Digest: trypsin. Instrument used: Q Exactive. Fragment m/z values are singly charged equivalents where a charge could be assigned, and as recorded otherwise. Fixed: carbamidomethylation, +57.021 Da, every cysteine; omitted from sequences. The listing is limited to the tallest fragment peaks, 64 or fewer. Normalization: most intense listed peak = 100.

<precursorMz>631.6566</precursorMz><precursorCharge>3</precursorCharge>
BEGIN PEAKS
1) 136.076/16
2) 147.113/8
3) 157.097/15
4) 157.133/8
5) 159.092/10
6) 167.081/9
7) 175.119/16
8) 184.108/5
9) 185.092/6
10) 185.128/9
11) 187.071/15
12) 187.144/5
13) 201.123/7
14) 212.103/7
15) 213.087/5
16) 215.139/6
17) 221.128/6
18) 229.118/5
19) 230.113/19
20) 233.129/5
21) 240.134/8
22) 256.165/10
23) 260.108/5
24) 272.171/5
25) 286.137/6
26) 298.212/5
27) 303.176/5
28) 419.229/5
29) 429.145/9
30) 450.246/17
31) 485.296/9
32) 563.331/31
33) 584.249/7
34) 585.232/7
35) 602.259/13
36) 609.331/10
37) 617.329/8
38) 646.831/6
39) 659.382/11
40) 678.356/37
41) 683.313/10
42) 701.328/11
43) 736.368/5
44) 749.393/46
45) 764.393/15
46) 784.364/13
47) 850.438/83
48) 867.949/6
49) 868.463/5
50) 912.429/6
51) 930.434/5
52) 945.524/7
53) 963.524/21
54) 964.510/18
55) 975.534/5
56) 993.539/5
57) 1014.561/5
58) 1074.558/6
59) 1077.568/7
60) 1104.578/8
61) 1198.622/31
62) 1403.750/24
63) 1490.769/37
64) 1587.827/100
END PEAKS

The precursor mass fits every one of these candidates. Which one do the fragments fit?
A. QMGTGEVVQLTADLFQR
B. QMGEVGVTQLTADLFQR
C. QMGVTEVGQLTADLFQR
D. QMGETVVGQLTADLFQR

B fits best.

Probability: 0.99
What each peak is: 157.097 (internal VG) | 175.119 (y_1) | 187.071 (internal GE) | 187.144 (internal LT-CO) | 201.123 (internal VT) | 212.103 (internal TQ-H2O) | 215.139 (internal LT) | 229.118 (internal EV) | 230.113 (internal TQ) | 256.165 (internal VGV) | 260.108 (b_2) | 286.137 (internal GEV) | 303.176 (y_2) | 429.145 (b_4-NH3) | 450.246 (y_3) | 563.331 (y_4) | 584.249 (b_6-H2O) | 585.232 (b_6-NH3) | 602.259 (b_6) | 678.356 (y_5) | 683.313 (b_7-H2O) | 701.328 (b_7) | 749.393 (y_6) | 784.364 (b_8-H2O) | 850.438 (y_7) | 912.429 (b_9-H2O) | 930.434 (b_9) | 963.524 (y_8) | 1074.558 (y_9-NH3)